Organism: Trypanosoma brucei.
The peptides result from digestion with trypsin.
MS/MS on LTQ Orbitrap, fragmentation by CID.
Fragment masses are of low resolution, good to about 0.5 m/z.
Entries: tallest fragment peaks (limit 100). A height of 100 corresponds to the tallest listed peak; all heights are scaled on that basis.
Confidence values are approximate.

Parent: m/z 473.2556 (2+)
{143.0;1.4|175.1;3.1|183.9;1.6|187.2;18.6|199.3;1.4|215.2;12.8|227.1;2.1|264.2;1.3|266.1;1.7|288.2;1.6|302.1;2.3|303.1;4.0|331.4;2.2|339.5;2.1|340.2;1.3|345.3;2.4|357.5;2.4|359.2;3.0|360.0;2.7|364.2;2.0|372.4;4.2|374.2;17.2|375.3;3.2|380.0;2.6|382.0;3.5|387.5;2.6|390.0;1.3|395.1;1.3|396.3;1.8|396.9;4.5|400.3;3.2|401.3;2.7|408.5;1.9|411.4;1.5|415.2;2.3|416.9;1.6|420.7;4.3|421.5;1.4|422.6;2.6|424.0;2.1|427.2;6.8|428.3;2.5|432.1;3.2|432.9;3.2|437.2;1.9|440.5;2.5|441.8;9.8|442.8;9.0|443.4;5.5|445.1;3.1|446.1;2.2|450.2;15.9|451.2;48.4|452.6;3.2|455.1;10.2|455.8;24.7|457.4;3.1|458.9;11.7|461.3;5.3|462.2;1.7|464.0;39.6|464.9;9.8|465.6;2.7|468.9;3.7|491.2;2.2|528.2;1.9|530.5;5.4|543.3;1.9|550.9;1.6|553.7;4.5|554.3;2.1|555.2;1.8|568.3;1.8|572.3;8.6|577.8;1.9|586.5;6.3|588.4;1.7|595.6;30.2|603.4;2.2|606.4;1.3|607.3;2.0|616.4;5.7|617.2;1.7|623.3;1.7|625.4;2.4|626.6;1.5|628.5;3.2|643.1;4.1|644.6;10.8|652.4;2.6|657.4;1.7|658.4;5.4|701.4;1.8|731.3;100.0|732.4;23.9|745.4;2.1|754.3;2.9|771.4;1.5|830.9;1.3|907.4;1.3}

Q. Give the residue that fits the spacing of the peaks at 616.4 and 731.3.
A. Taking the difference yields 114.9, in agreement with aspartate (D), residue mass 115.0.

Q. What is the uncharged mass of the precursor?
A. Using (m/z − 1.00728) × 2, the mass is 944.497 Da.

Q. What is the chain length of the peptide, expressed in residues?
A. It has 8 residues.

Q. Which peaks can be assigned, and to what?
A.
y1+	175.1
a2+	187.2
b2+	215.2
a3+	302.1
y2+	303.1
y3+	374.2
y3+ isotope	375.3
precursor-H2O++	464.0
b5-H2O+	554.3
b5+	572.3
y5+	616.4
y5+ isotope	617.2
y6+	731.3
y6+ isotope	732.4
b7-NH3+	754.3

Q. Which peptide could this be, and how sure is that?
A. TIDEIAQR, probability 99%

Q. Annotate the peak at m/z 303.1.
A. The peak at m/z 303.1 comes from y2+, that is, the last 2 residues (QR), charge 1+.

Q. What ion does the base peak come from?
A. m/z: 731.3 | Ion: y6+ | Description: the last 6 residues (DEIAQR), charge 1+